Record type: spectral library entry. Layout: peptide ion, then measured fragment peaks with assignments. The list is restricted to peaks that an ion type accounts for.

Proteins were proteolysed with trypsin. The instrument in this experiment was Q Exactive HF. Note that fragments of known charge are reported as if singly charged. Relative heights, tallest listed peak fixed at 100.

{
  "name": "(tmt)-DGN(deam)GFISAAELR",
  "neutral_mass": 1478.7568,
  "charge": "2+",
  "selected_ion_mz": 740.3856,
  "mz_array": [120.081, 157.109, 158.092, 175.119, 201.122, 230.113, 230.170, 271.176, 288.203, 345.197, 402.219, 517.245, 574.265, 693.340, 721.334, 834.418, 903.438, 921.449, 963.525, 992.483, 1135.573],
  "intensity_array": [16, 6, 12, 58, 4, 5, 94, 15, 49, 22, 7, 100, 6, 11, 36, 13, 5, 6, 90, 5, 13],
  "ann": ["imm F", "y1-18", "y1-17", "y1", "internal-IS", "internal-SAA", "tag ion", "y2-17", "y2", "b1", "b2", "b3", "b4", "a5", "b5", "b6", "b7-18", "b7", "y9", "b8", "y11"]
}
Certainty: firm